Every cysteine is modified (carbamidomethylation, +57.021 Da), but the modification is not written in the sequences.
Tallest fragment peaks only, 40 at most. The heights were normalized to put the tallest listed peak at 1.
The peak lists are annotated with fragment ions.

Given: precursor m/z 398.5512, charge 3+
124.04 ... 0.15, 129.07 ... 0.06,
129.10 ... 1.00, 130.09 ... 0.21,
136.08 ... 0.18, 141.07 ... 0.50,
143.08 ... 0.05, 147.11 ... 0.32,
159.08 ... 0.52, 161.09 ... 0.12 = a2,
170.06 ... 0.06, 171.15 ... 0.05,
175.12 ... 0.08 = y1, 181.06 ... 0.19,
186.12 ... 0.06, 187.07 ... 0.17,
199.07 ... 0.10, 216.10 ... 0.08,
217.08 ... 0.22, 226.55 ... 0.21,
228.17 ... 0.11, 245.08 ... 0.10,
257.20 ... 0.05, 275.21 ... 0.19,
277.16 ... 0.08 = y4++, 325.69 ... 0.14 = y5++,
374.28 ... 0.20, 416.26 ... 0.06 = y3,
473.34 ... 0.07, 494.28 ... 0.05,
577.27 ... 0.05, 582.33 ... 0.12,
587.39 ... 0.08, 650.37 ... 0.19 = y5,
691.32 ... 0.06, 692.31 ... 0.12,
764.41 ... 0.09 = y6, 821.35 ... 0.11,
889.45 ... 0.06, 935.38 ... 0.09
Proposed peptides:
1. TSQLNPHQLR | 0.90
Formula: C50H84N18O16
Cleavages seen: 5 of 9
Taxon: Fervidobacterium pennivorans
Precursor neutral mass: 1192.632 Da
Termini: one end was not made by the enzyme

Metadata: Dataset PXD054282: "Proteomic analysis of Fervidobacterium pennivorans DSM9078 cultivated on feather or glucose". Derived from Fervidobacterium pennivorans DSM 9078. Sample conditions: strain: DSM 9078; genome: CP003260. The sample was digested using trypsin. The peptides were measured on Orbitrap Exploris 480.